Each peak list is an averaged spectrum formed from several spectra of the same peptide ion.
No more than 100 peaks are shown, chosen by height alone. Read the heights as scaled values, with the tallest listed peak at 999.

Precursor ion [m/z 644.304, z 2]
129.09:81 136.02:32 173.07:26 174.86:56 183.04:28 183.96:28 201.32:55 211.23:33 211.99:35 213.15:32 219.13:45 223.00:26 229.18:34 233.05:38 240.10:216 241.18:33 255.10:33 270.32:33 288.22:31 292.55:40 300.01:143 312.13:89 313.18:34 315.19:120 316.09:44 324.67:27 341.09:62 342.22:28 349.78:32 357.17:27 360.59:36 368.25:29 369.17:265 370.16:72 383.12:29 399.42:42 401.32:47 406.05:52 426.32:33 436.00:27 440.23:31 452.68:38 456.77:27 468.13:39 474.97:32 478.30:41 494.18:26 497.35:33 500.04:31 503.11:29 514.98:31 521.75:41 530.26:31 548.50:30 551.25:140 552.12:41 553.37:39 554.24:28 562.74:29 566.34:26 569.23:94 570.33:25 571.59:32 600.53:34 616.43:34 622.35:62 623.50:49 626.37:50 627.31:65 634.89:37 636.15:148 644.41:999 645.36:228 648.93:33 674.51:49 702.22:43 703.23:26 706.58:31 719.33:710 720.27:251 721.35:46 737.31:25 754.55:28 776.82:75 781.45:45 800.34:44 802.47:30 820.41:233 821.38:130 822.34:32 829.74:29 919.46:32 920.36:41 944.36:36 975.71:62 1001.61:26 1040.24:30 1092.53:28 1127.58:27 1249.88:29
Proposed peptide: Q[Gln->pyro-Glu]QEVTPAGTSMR
Estimated confidence: 99%
Mods: cyclisation to pyroglutamate on Q1
Theoretical neutral mass: 1286.5925 Da
Bonds covered: 7 of 11
Order not shown by the fragments: Q1-Q2, T9-R12
Peak identities:
223.00	b2-NH3
240.10	b2
288.22	y2-H2O
312.13	y6(2+)
341.09	a3
369.17	b3
370.16	b3 isotope
440.23	a4
468.13	b4
494.18	y4
551.25	y5 or b5-H2O
569.23	b5
570.33	b5 isotope
622.35	y6
636.15	prec-NH3(2+)
719.33	y7
737.31	b7
802.47	y8-H2O
820.41	y8
821.38	y8 isotope
919.46	y9

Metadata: The sample originates from Escherichia coli. Fragmentation: HCD. Fragment m/z values are accurate only to about 0.5.